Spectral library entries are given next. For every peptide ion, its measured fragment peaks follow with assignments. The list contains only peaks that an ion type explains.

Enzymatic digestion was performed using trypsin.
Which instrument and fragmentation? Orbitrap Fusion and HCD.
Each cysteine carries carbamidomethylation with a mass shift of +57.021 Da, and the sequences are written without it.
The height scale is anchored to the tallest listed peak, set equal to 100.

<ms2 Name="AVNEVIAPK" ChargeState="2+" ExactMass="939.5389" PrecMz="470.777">
<mz>129.102 130.086 141.102 143.118 147.113 169.097 171.113 213.160 214.118 216.098 226.082 226.155 229.118 244.093 244.165 285.156 315.202 325.150 342.203 343.161 386.203 397.172 414.198 428.286 456.245 496.240 513.266 527.354 656.397 753.420 770.440</mz>
<intensity>8 4 2 100 9 3 25 1 3 5 5 8 1 19 53 6 32 3 1 27 2 4 7 20 13 1 1 16 10 7 60</intensity>
<label>"y1-H2O" "y1-NH3" "int AP-CO" "a2" "y1" "int AP" "b2" "int VI" "int VN" "int NE-CO" "int NE-H2O" "y2-H2O" "int EV" "int NE" "y2" "b3" "y3" "int VNE-H2O" "int EVI" "int VNE" "a4" "b4-NH3" "b4" "y4" "int NEVI" "b5-NH3" "b5" "y5" "y6" "y7-NH3" "y7"</label>
</ms2>
Probability: 99%

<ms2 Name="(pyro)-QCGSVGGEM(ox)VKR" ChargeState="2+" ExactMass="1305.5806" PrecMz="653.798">
<mz>175.119 244.075 272.070 303.214 329.092 388.128 396.706 398.112 402.282 416.124 446.238 489.755 497.182 518.265 621.798 644.792 671.382 728.404 735.382 792.402 827.474 891.467 1035.530</mz>
<intensity>27 10 25 17 21 14 24 59 8 33 11 7 16 8 92 9 11 69 23 100 8 12 10</intensity>
<label>"y1" "a2" "b2" "y2" "b3" "a4" "y7^2" "b4-H2O" "y3" "b4" "y8^2" "y9^2" "b5-H2O" "y10^2" "parent-CH4SO^2" "parent-H2O^2" "y6-CH4SO" "y7-CH4SO" "y6" "y7" "y8-CH4SO" "y8" "y10"</label>
</ms2>
Probability: 99%

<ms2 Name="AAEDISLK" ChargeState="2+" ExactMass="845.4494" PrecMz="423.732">
<mz>129.102 130.086 143.082 147.113 260.197 298.140 316.151 460.312 575.341 686.374 704.381 775.417</mz>
<intensity>100 51 35 89 37 10 12 14 23 10 47 20</intensity>
<label>"y1-H2O" "y1-NH3" "b2" "y1" "y2" "int DIS-H2O" "int DIS" "y4" "y5" "y6-H2O" "y6" "y7"</label>
</ms2>
Probability: 99%

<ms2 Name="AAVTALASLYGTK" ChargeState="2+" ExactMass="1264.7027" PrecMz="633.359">
<mz>129.102 130.086 136.076 143.082 145.097 147.113 173.092 173.128 183.113 185.128 201.123 242.150 248.160 254.150 272.160 286.175 305.182 325.187 343.197 357.213 385.245 386.239 396.224 414.234 426.745 468.245 509.307 527.320 553.317 553.815 581.328 624.846 668.361 721.388 739.398 834.470 852.482 923.519 1006.554 1024.565 1123.636</mz>
<intensity>6 4 6 28 6 8 14 12 11 4 24 30 9 24 17 6 34 25 25 6 4 5 20 18 5 39 6 7 5 6 17 4 70 8 93 7 100 77 9 99 12</intensity>
<label>"y1-H2O" "y1-NH3" "Imm-Y" "b2" "int TA-CO" "y1" "int TA" "int VT-CO" "int VT-H2O" "int AL" "int VT" "b3" "y2" "int AVT-H2O" "int AVT" "int TAL" "y3" "b4-H2O" "b4" "int TALA" "int VTAL" "a5" "b5-H2O" "b5" "y8^2" "y4" "b6-H2O" "b6" "y11-H2O^2" "y11-H2O^2 M+1" "y5" "parent-NH3^2" "y6" "y7-H2O" "y7" "y8-H2O" "y8" "y9" "y10-H2O" "y10" "y11"</label>
</ms2>
Probability: 99%

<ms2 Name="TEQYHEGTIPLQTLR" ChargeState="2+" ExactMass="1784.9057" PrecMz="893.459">
<mz>136.076 175.119 231.097 359.156 389.251 430.173 522.220 631.286 632.853 659.282 710.423 714.390 714.890 727.445 769.414 778.418 788.324 840.530 884.461 928.386 941.582 946.390 998.598 1041.469 1059.490 1127.641 1264.700 1427.766</mz>
<intensity>16 33 9 35 11 9 9 22 48 24 10 11 17 100 19 16 42 21 27 13 13 11 93 18 20 66 47 15</intensity>
<label>"Imm-Y" "y1" "b2" "b3" "y3" "int YHE" "b4" "a5" "y11^2" "b5" "y6-NH3" "y12^2" "y12^2 M+1" "y6" "y13-H2O^2" "y13^2" "b6" "y7" "parent-H2O^2" "b8-H2O" "y8" "b8" "y9" "b9-H2O" "b9" "y10" "y11" "y12"</label>
</ms2>
Probability: 99%

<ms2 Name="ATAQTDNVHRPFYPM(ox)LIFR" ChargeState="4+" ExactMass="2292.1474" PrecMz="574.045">
<mz>120.081 136.076 145.097 155.081 173.092 175.119 226.119 322.187 396.725 435.270 548.357 707.693 714.895 728.443 746.900 747.399 792.445 878.963 910.968 911.465 929.491 961.488 961.991</mz>
<intensity>31 52 100 39 49 25 21 14 35 18 34 21 37 27 30 38 25 14 26 38 37 39 73</intensity>
<label>"Imm-F" "Imm-Y" "a2" "b2-H2O" "b2" "y1" "b3-H2O" "y2" "y6^2" "y3" "y4" "y17^3" "y11-CH4SO^2" "y6-CH4SO" "y11^2" "y11^2 M+1" "y6" "y14-CH4SO^2" "y14^2" "y14^2 M+1" "y15-CH4SO^2" "y15^2" "y15^2 M+1"</label>
</ms2>
Probability: 99%